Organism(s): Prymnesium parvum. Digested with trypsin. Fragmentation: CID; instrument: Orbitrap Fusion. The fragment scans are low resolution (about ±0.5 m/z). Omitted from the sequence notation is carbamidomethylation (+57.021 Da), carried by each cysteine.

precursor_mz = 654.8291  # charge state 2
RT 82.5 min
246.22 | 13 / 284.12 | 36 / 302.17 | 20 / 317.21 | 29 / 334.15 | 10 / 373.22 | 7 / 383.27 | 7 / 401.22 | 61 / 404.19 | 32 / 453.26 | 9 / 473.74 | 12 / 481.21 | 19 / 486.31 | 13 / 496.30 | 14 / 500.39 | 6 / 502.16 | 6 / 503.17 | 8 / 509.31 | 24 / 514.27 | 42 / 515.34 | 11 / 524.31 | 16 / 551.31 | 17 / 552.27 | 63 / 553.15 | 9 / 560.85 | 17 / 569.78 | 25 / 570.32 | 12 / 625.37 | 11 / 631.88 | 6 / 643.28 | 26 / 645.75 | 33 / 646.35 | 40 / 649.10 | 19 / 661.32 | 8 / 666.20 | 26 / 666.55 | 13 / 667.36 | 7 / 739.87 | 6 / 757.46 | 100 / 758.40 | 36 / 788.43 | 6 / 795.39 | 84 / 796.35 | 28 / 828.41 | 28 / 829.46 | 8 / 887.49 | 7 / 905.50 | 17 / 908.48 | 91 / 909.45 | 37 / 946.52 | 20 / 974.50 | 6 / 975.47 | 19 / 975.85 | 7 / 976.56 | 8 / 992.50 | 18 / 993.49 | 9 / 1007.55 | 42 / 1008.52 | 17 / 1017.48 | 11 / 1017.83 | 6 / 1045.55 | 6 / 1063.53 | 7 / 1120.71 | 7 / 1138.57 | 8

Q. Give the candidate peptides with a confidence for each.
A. AVYFAPLDGEAR
Chance of being right: 99%
Competing matches: none in contention

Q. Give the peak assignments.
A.
ion	m/z
y2+	246.22
b3+	334.15
a4+	453.26
b4+	481.21
a5+	524.31
b5+	552.27
b5+ iso1	553.15
y10++	569.78
y6-NH3+	643.28
precursor-H2O++	645.75
y7+	757.46
y7+ iso1	758.40
y8+	828.41
y8+ iso1	829.46
y9+	975.47
b10-H2O+	1045.55
b10+	1063.53
y10+	1138.57

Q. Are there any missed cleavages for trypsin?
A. No site was missed.